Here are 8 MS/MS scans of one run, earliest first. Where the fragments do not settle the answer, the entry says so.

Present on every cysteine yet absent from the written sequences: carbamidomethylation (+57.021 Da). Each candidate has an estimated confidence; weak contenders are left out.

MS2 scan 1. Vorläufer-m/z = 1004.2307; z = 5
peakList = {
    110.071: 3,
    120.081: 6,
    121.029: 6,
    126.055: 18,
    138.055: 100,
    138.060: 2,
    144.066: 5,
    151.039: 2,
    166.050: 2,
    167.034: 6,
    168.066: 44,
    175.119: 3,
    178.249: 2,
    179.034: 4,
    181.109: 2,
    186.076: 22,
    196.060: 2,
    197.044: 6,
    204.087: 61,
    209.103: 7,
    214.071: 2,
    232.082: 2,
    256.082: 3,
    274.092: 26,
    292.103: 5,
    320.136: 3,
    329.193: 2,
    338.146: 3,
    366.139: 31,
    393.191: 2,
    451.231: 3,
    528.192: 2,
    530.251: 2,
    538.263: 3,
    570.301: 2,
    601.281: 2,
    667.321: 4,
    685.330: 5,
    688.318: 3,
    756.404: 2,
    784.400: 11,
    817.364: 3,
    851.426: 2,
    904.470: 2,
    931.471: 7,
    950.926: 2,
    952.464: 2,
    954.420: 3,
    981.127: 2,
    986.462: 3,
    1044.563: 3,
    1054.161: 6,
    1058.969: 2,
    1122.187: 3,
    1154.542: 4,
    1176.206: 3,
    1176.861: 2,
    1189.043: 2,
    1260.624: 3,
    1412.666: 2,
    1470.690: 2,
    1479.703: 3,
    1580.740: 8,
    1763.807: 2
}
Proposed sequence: HAELSFVFLTDGVTGNDSLHESAHSMR, glycosylated (about 2060 Da of glycan, composition uncertain) (prob. 90%)
Peak labels:
m/z 175.119: y1 +R
m/z 393.191: y3 +SM
m/z 530.251: y4 +H
m/z 688.318: y6 +SA
m/z 817.364: y7 +E
m/z 954.420: y8 +H
m/z 1154.542: y10 +SL
m/z 209.103: b2 +HA
m/z 338.146: b3 +E
m/z 451.231: b4 +L
m/z 538.263: b5 +S
m/z 685.330: b6 +F
m/z 784.400: b7 +V
m/z 931.471: b8 +F
m/z 1260.624: b11 +LTD
m/z 320.136: b3-H2O
m/z 667.321: b6-H2O
m/z 181.109: a2
m/z 756.404: a7
m/z 138.055: ox HexNAc fragment
m/z 144.066: ox HexNAc fragment
m/z 168.066: ox HexNAc-2H2O
m/z 186.076: ox HexNAc-H2O
m/z 204.087: ox HexNAc
m/z 274.092: ox NeuAc-H2O
m/z 292.103: ox NeuAc
m/z 366.139: ox HexHexNAc
m/z 528.192: ox Hex2HexNAc
m/z 986.462: Y0 3+
m/z 1054.161: Y1 3+
m/z 1580.740: Y1 2+
m/z 110.071: H immonium
m/z 120.081: F immonium

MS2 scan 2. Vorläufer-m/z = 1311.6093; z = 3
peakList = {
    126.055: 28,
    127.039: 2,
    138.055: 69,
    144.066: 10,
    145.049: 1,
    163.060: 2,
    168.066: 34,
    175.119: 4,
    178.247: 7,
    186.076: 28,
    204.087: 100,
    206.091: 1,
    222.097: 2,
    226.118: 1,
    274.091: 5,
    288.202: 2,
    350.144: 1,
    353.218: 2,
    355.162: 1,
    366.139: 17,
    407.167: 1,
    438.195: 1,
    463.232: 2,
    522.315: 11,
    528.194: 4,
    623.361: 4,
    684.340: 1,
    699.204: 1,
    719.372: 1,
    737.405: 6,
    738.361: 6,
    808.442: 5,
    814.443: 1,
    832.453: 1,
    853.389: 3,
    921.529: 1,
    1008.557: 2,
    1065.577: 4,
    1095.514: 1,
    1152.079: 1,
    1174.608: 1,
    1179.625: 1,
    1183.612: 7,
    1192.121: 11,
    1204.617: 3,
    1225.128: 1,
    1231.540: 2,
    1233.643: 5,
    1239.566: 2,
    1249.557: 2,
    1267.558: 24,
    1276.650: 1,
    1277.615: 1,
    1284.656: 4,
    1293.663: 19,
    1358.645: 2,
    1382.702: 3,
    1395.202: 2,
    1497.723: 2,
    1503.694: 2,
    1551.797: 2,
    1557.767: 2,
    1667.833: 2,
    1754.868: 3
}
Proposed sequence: LGLSFNSISAVDNGSLANTPHLR carrying about 1550 Da of N-glycan of unsettled composition (prob. 90%)
Peak labels:
m/z 175.119: y1 +R
m/z 288.202: y2 +L
m/z 522.315: y4 +PH
m/z 623.361: y5 +T
m/z 737.405: y6 +N
m/z 808.442: y7 +A
m/z 921.529: y8 +L
m/z 1008.557: y9 +S
m/z 1065.577: y10 +G
m/z 1179.625: y11 +N
m/z 1551.797: y15
m/z 719.372: b7
m/z 832.453: b8 +I
m/z 1204.617: b12
m/z 1276.650: y12-H2O
m/z 1277.615: y12-NH3
m/z 353.218: b4-H2O
m/z 814.443: b8-H2O
m/z 1358.645: b14-NH3
m/z 138.055: ox HexNAc fragment
m/z 144.066: ox HexNAc fragment
m/z 168.066: ox HexNAc-2H2O
m/z 186.076: ox HexNAc-H2O
m/z 204.087: ox HexNAc
m/z 366.139: ox HexHexNAc
m/z 528.194: ox Hex2HexNAc
m/z 1192.121: Y0 2+
m/z 1293.663: Y1 2+
m/z 1395.202: Y2 2+

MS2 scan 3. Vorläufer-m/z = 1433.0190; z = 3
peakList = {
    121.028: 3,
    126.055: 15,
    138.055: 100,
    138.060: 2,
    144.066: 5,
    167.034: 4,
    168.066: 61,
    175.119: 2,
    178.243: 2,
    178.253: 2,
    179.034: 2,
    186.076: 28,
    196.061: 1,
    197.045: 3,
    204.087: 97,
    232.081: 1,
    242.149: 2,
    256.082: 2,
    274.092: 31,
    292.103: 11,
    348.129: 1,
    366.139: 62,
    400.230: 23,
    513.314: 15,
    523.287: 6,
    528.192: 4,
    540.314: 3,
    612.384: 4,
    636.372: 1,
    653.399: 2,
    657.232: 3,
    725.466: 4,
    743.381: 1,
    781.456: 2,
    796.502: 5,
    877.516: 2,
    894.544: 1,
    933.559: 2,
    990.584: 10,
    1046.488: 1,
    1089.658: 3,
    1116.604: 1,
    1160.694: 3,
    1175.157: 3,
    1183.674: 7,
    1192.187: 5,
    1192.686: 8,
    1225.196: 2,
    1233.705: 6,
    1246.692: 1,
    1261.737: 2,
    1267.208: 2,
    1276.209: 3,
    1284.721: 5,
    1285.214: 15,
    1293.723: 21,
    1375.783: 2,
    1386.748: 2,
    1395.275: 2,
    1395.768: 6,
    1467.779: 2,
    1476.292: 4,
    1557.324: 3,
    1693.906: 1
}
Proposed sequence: QLINALQIN(HexNAc4Hex5NeuAc1)NTAVGHALVLPAGR (prob. 90%)
Formula: C178H298N38O83 | Mass error: +2.0 ppm | From protein: Collagen alpha-3(VI) chain (COL6A3, P12111)
Peak labels:
m/z 175.119: y1 +R
m/z 400.230: y4 +PAG
m/z 513.314: y5 +L
m/z 612.384: y6 +V
m/z 725.466: y7 +L
m/z 796.502: y8 +A
m/z 933.559: y9 +H
m/z 990.584: y10 +G
m/z 1089.658: y11 +V
m/z 1160.694: y12 +A
m/z 1261.737: y13 +T
m/z 1375.783: y14 +N
m/z 242.149: b2 +QL
m/z 540.314: b5 +INA
m/z 653.399: b6 +L
m/z 781.456: b7 +Q
m/z 894.544: b8 +I
m/z 523.287: b5-NH3
m/z 636.372: b6-NH3
m/z 877.516: b8-NH3
m/z 138.055: ox HexNAc fragment
m/z 144.066: ox HexNAc fragment
m/z 168.066: ox HexNAc-2H2O
m/z 186.076: ox HexNAc-H2O
m/z 204.087: ox HexNAc
m/z 274.092: ox NeuAc-H2O
m/z 292.103: ox NeuAc
m/z 366.139: ox HexHexNAc
m/z 528.192: ox Hex2HexNAc
m/z 657.232: ox HexHexNAcNeuAc
m/z 1192.187: Y0 2+
m/z 1293.723: Y1 2+
m/z 1395.275: Y2 2+
m/z 1476.292: Y3 2+
m/z 1557.324: Y4 2+
m/z 1192.686: Y0 2+ iso1
m/z 1395.768: Y2 2+ iso1

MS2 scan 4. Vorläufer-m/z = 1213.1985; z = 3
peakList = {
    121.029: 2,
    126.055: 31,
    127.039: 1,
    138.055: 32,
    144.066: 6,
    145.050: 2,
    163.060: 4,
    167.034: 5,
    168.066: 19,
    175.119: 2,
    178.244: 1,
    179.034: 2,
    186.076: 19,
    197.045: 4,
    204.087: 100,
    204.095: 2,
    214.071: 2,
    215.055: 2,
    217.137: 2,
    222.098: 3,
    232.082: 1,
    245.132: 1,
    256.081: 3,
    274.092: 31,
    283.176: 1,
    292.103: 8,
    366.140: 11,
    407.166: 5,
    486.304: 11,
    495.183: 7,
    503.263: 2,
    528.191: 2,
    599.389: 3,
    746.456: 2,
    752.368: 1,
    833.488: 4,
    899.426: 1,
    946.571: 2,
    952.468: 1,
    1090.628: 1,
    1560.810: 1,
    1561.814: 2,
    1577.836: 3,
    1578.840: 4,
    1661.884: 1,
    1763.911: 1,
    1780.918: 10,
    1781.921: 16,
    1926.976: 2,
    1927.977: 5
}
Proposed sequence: MIEN(HexNAc4Hex5Fuc1NeuAc1)GSLSFLPTLR (prob. 90%)
Formula: C149H245N23O78S | Mass error: +2.9 ppm | From protein: Biglycan (BGN, P21810)
Peak labels:
m/z 175.119: y1 +R
m/z 486.304: y4 +PTL
m/z 599.389: y5 +L
m/z 746.456: y6 +F
m/z 833.488: y7 +S
m/z 946.571: y8 +L
m/z 1090.628: y10 +GS
m/z 245.132: b2 +MI
m/z 217.137: a2
m/z 138.055: ox HexNAc fragment
m/z 144.066: ox HexNAc fragment
m/z 168.066: ox HexNAc-2H2O
m/z 186.076: ox HexNAc-H2O
m/z 204.087: ox HexNAc
m/z 274.092: ox NeuAc-H2O
m/z 292.103: ox NeuAc
m/z 366.140: ox HexHexNAc
m/z 528.191: ox Hex2HexNAc
m/z 1577.836: Y0
m/z 1780.918: Y1
m/z 1926.976: Y1+Fuc
m/z 1578.840: Y0 iso1
m/z 1781.921: Y1 iso1
m/z 1927.977: Y1+Fuc iso1

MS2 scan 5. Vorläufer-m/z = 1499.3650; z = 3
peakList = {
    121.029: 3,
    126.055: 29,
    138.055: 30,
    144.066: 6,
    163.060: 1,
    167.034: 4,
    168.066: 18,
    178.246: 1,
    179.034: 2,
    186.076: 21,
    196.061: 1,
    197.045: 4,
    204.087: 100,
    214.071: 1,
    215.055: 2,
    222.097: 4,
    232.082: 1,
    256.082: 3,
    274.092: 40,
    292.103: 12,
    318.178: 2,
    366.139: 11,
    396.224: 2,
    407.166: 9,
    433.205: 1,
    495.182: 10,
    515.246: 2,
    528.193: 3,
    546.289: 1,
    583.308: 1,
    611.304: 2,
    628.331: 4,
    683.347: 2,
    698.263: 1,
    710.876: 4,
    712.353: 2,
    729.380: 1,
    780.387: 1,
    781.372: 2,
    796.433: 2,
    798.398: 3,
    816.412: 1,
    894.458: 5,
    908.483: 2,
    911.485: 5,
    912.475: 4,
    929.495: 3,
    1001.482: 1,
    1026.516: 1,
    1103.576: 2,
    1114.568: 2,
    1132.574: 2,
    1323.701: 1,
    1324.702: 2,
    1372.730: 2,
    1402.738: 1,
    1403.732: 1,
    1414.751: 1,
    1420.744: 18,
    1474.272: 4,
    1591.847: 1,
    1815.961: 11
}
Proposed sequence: IADTN(HexNAc4Hex4NeuAc1)ITSIPQGLPPSLTELHLDGNK (prob. 90%)
Formula: C187H307N37O89 | Mass error: +2.2 ppm | From protein: Decorin (DCN, P07585)
Peak labels:
m/z 318.178: y3 +GNK
m/z 433.205: y4 +D
m/z 546.289: y5 +L
m/z 683.347: y6 +H
m/z 796.433: y7 +L
m/z 1026.516: y9 +TE
m/z 1323.701: y12 +PSL
m/z 1420.744: y13 +P
m/z 710.876: y13 2+
m/z 1815.961: y17
m/z 908.483: y17 2+
m/z 515.246: b5
m/z 628.331: b6 +I
m/z 729.380: b7 +T
m/z 816.412: b8 +S
m/z 929.495: b9 +I
m/z 1324.702: b13
m/z 1402.738: y13-H2O
m/z 611.304: b6-NH3
m/z 712.353: b7-NH3
m/z 798.398: b8-H2O
m/z 911.485: b9-H2O
m/z 912.475: b9-NH3
m/z 138.055: ox HexNAc fragment
m/z 144.066: ox HexNAc fragment
m/z 168.066: ox HexNAc-2H2O
m/z 186.076: ox HexNAc-H2O
m/z 204.087: ox HexNAc
m/z 274.092: ox NeuAc-H2O
m/z 292.103: ox NeuAc
m/z 366.139: ox HexHexNAc
m/z 528.193: ox Hex2HexNAc
m/z 1372.730: Y0 2+
m/z 1474.272: Y1 2+
m/z 396.224: internal IPQG
m/z 1403.732: y13-H2O iso1

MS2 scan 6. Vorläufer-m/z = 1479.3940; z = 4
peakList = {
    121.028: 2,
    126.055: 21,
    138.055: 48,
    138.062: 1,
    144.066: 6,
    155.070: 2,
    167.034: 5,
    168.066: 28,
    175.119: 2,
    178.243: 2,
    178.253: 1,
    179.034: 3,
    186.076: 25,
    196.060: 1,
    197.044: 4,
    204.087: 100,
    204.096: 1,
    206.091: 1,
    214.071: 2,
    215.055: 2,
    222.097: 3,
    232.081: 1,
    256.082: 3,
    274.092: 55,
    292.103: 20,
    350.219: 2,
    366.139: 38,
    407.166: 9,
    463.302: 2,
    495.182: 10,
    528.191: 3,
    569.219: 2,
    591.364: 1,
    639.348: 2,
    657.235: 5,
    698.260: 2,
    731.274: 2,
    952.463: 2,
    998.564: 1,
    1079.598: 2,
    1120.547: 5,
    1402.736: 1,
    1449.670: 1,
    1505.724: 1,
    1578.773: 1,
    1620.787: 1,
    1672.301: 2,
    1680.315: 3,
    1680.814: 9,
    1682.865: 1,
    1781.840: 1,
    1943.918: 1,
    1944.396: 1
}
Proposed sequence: VIHLQFNNIASITDDTFCKANDTSYIR plus an N-glycan near 2758 Da; its composition is open (prob. 90%)
Peak labels:
m/z 175.119: y1 +R
m/z 639.348: y5
m/z 350.219: b3 +VIH
m/z 463.302: b4 +L
m/z 591.364: b5 +Q
m/z 1079.598: b9
m/z 138.055: ox HexNAc fragment
m/z 144.066: ox HexNAc fragment
m/z 168.066: ox HexNAc-2H2O
m/z 186.076: ox HexNAc-H2O
m/z 204.087: ox HexNAc
m/z 274.092: ox NeuAc-H2O
m/z 292.103: ox NeuAc
m/z 366.139: ox HexHexNAc
m/z 528.191: ox Hex2HexNAc
m/z 657.235: ox HexHexNAcNeuAc
m/z 1120.547: Y1 3+
m/z 1578.773: Y0 2+
m/z 1680.315: Y1 2+
m/z 1781.840: Y2 2+
m/z 1943.918: Y4 2+
m/z 1680.814: Y1 2+ iso1

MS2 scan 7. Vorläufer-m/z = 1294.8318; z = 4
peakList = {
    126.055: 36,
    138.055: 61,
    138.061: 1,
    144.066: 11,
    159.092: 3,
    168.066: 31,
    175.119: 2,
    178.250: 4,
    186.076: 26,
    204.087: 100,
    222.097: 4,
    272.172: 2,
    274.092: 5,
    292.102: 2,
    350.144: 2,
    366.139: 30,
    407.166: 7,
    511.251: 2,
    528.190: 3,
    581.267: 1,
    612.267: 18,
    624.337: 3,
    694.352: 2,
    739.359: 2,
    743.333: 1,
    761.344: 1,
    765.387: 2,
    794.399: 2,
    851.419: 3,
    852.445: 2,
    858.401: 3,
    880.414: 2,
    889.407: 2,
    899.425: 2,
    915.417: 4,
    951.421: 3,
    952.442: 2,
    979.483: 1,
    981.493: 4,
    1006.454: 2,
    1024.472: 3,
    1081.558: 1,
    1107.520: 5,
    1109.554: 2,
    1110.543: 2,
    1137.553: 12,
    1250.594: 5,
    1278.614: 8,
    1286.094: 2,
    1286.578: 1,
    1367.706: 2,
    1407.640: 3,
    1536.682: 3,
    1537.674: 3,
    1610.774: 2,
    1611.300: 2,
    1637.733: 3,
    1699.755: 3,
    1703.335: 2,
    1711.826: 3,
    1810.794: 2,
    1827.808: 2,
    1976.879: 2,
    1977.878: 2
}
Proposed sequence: unidentified

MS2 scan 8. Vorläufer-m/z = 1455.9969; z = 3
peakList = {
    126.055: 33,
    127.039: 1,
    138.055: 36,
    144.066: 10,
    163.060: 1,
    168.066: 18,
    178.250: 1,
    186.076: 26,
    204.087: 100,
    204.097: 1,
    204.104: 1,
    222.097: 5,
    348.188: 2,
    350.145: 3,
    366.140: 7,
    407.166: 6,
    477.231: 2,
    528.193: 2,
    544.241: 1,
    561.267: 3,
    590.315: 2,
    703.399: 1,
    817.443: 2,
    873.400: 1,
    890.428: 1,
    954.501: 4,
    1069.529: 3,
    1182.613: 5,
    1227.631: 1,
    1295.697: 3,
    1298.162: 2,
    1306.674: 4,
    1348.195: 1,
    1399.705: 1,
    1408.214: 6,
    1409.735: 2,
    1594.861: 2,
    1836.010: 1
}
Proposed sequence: AFENVTDLQWLILDHNLLENSK, glycosylated (about 1753 Da of glycan, composition uncertain), taking the precursor as the M+1 isotope peak (prob. 90%)
Peak labels:
m/z 348.188: y3 +NSK
m/z 477.231: y4 +E
m/z 590.315: y5 +L
m/z 703.399: y6 +L
m/z 817.443: y7 +N
m/z 954.501: y8 +H
m/z 1069.529: y9 +D
m/z 1182.613: y10 +L
m/z 1295.697: y11 +I
m/z 1594.861: y13 +WL
m/z 1836.010: y15 +LQ
m/z 561.267: b5
m/z 890.428: b8 +TDL
m/z 544.241: b5-NH3
m/z 873.400: b8-NH3
m/z 138.055: ox HexNAc fragment
m/z 144.066: ox HexNAc fragment
m/z 168.066: ox HexNAc-2H2O
m/z 186.076: ox HexNAc-H2O
m/z 204.087: ox HexNAc
m/z 366.140: ox HexHexNAc
m/z 528.193: ox Hex2HexNAc
m/z 1306.674: Y0 2+
m/z 1408.214: Y1 2+

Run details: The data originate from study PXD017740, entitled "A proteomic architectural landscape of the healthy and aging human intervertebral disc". Taxon: Homo sapiens. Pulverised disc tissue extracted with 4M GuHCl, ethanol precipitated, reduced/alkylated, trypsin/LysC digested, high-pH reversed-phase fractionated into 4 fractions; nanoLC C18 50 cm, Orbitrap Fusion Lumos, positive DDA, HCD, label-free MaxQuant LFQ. Experimental condition: material: intervertebral disc; extract: 4M guanidine hydrochloride extract, tryptic peptides; fraction: high pH reversed-phase fraction 2. Digest: trypsin. Which instrument and fragmentation? Orbitrap Fusion Lumos and HCD.